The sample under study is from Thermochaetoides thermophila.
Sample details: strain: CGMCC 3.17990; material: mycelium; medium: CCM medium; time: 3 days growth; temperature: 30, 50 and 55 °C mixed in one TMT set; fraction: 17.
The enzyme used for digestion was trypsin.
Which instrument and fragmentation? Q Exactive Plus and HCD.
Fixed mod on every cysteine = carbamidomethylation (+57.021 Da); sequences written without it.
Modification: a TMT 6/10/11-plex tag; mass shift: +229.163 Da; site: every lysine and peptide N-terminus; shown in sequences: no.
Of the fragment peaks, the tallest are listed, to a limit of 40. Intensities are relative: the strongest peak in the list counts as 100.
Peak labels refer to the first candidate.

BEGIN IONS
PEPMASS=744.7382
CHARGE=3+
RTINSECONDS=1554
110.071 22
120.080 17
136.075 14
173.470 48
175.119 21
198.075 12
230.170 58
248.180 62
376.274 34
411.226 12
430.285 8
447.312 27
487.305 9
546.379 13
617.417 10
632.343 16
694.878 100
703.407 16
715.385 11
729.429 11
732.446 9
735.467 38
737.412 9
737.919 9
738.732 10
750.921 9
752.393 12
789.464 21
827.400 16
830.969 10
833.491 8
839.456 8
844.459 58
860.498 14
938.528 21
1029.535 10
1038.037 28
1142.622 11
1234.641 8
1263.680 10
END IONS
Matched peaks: 175.119 (y1 +R), 827.400 (y7), 694.878 (y10(2+) +FGK), 752.393 (y11(2+) +N[Deamidated]), 430.285 (b2 +SI), 487.305 (b3 +G), 729.429 (b5 +LE), 844.459 (b6 +N[Deamidated]), 703.407 (b9(2+) +FGK), 830.969 (b12(2+) +PTG), 738.732 (parent-H2O(3+)), 120.080 (imm F), 136.075 (imm Y), 230.170 (cleaved tag)
Peptide candidates:
1. SIGLEN[Deamidated]FGKPTGFYSR (0.90)
Mods: deamidation on N6
Mass error: -2.9 ppm
Explained intensity: 43%
Bond coverage: 7 of 15
From protein: Aminoglycoside phosphotransferase domain-containing protein (CTHT_0003060, G0RZI3)
Residues: 150-165
Organism: Chaetomium thermophilum
Neutral mass: 2231.193 Da